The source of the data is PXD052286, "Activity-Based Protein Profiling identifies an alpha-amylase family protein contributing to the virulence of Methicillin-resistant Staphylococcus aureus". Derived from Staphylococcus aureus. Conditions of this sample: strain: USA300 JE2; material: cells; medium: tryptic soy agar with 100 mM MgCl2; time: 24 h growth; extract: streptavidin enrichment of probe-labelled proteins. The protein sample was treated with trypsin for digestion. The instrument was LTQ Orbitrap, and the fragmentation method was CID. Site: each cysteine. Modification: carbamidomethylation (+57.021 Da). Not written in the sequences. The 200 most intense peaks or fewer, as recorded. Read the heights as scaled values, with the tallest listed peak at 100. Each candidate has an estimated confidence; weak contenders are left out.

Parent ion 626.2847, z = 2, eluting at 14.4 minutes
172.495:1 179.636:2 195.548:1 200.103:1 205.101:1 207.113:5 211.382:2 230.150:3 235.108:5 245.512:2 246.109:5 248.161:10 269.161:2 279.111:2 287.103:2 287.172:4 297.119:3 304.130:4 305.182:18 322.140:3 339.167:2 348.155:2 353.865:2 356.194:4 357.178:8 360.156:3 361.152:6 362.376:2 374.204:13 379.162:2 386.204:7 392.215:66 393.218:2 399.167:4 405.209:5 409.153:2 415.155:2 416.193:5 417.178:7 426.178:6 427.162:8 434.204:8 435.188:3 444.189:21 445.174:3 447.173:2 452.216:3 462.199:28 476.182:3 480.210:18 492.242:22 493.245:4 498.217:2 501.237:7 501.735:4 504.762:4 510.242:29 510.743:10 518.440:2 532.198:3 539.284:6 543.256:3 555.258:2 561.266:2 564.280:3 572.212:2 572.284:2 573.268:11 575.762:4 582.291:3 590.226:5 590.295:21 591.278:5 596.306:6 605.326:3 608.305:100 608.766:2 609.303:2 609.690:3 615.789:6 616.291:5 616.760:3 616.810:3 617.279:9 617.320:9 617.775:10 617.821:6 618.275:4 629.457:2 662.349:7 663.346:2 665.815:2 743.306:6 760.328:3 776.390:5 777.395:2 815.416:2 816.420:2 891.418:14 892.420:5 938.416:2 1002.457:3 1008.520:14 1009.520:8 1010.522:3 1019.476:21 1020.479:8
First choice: TMQDNGISTER
Chance of being right: 99%
Alternative assignments: none close
Elemental formula: C48H82N16O21S
Intensity explained: 27%
Bond coverage: 8 of 10
Measured neutral mass: 1250.555 Da
Order not shown by the fragments: T9-R11
Peaks accounted for: 205.101 [a2+], 361.152 [b3+], 405.209 [y3+], 415.155 [internal QDNG], 476.182 [b4+], 492.242 [y4+], 493.245 [y4+ isotope], 501.237 [y9-H2O++], 501.735 [y9-H2O++ isotope], 510.242 [y9++], 510.743 [y9++ isotope], 572.212 [b5-H2O+], 575.762 [y10++], 590.226 [b5+], 605.326 [y5+], 617.279 [p-H2O++], 617.775 [p-NH3++], 618.275 [p-NH3++ isotope], 662.349 [y6+], 663.346 [y6+ isotope], 743.306 [b7-NH3+], 760.328 [b7+], 776.390 [y7+], 777.395 [y7+ isotope], 891.418 [y8+], 892.420 [y8+ isotope], 1002.457 [y9-NH3+], 1019.476 [y9+], 1020.479 [y9+ isotope]